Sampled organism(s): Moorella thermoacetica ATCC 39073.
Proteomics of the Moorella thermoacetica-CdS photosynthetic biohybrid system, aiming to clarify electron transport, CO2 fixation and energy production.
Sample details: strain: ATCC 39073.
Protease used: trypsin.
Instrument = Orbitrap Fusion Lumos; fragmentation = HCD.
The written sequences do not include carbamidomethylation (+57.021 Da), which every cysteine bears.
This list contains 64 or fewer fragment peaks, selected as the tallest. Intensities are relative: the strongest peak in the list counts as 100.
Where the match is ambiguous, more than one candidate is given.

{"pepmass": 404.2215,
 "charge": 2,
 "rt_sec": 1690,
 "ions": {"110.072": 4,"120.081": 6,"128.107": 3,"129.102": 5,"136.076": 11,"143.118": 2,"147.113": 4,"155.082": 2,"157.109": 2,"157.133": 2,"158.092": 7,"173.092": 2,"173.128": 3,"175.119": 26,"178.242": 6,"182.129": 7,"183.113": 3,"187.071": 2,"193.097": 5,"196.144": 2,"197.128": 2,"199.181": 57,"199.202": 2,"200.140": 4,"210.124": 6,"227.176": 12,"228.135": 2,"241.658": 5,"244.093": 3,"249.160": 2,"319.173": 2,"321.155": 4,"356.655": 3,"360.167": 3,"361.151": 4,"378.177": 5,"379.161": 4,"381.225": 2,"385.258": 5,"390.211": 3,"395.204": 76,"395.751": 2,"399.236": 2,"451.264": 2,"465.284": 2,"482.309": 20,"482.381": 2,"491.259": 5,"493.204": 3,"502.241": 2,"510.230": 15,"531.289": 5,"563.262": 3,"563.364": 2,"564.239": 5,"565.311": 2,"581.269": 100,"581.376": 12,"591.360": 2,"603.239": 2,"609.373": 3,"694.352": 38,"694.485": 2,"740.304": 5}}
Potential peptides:
1) LLADGYR [0.98]
Modified residues: none
Calculated mass: 806.4287 Da
Explained intensity: 68%
Measured neutral mass: 806.428 Da
Stretches of unproven order: G5-Y6
Ions assigned: 175.119 is y1; 395.204 is y3; 510.230 is y4; 581.269 is y5; 694.352 is y6; 227.176 is b2; 157.109 is y1-H2O; 158.092 is y1-NH3; 321.155 is y2-NH3; 378.177 is y3-NH3; 493.204 is y4-NH3; 563.262 is y5-H2O; 564.239 is y5-NH3; 199.181 is a2; 187.071 is internal-AD; 244.093 is internal-ADG; 136.076 is immonium Y
Likely co-fragmented peptide: EIRPIITASGR (3+), giving 319.173 is y3; 390.211 is y4; 399.236 is b3; 491.259 is y5; 609.373 is b5